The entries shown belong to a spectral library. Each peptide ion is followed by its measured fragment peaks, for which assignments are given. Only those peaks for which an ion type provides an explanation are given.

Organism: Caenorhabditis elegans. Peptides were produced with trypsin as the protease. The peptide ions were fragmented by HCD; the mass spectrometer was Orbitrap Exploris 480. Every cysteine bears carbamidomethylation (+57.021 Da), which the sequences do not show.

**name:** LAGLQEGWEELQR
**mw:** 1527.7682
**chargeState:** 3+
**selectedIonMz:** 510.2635
m/z	intensité	attribution
157.133	1.00	a2
185.128	0.54	b2
159.091	0.21	imm. W
674.348	0.20	y5
416.261	0.15	y3
545.302	0.14	y4
175.118	0.13	y1
242.149	0.10	b3
Estimated probability: 99%

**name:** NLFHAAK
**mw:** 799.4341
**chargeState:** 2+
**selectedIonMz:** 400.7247
m/z	intensité	attribution
120.080	1.00	imm. F
129.102	0.98	y1-H2O
200.138	0.81	a2
573.311	0.56	y5
392.213	0.53	precursor-NH3²⁺
147.112	0.44	y1
201.122	0.34	y2-NH3
130.086	0.25	y1-NH3
356.171	0.22	int. FHA
426.244	0.19	y4
289.186	0.15	y3
583.292	0.13	b5
228.133	0.13	b2
343.704	0.10	y6²⁺
Estimated probability: 99%